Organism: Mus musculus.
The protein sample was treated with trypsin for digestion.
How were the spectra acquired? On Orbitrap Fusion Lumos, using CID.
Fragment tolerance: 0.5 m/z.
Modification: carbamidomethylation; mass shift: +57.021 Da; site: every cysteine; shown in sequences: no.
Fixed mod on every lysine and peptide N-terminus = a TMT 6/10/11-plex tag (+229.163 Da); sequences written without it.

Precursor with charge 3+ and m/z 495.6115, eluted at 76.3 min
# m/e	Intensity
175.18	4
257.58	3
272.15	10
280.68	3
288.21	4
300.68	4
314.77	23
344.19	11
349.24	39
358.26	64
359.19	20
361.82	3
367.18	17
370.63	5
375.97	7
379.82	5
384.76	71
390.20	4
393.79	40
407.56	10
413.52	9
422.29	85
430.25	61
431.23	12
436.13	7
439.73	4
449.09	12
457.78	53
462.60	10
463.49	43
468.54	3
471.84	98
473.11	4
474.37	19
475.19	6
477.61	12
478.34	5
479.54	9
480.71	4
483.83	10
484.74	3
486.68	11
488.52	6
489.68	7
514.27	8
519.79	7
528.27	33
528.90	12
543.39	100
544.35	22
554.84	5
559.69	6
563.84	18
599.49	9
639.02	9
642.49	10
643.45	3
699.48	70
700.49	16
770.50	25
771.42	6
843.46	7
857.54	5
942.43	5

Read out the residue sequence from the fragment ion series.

A precursor at m/z 495.6115 with charge 3+ means a neutral mass of 1483.813 Da.

Beginning at water plus a proton (19.018), read the y ions from the C-terminus:
y1 175.18: +156.16 = R
y2 288.21: +113.03 = L/I
y3 359.19: +70.98 = A
y4 430.25: +71.06 = A
y5 543.39: +113.14 = L/I
y6 642.49: +99.10 = V
y7 699.48: +56.99 = G
y8 770.50: +71.02 = A
y9 857.54: +87.04 = S
Remaining mass between the last y ion and MH+: 627.28 = a gap (residues unknown)

b fragments, read from the N-terminus, starting with one proton (1.007):
b1 367.18: +366.17 = H with the terminal +229.16
b2 514.27: +147.09 = tentatively F, or M(+15.99)
b(n) 843.46: +329.19 = a gap (residues unknown)
b(n) 942.43: +98.97 = V

From b 514.27, y 857.54 and the neutral mass: 114.02 = N

Together the steps give H[147.09]NSAGVLAALR, with each open stretch written as its mass. Leu and Ile weigh the same, so both are written L.

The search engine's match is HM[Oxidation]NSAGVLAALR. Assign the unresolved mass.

147.09 = M[Oxidation] (calculated 147.035)
The peptide's calculated mass is 1483.813 Da.

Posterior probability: 99%
Assignments:
m/z 543.39: y5
m/z 471.84: b7++
m/z 422.29: b6++
m/z 699.48: y7
m/z 358.26: b4++
m/z 430.25: y4
m/z 393.79: b5++
m/z 528.27: b8++
m/z 770.50: y8
m/z 314.77: b3++
m/z 544.35: y5 isotope
m/z 359.19: y3
m/z 563.84: b9++
m/z 367.18: b1
m/z 700.49: y7 isotope
m/z 431.23: y4 isotope
m/z 486.68: y10++
m/z 642.49: y6
m/z 272.15: y5++
m/z 599.49: b10++
m/z 514.27: b2
m/z 843.46: b6
m/z 771.42: y8 isotope
m/z 554.84: b9-H2O++
m/z 857.54: y9
m/z 942.43: b7
m/z 175.18: y1
m/z 288.21: y2
m/z 643.45: y6 isotope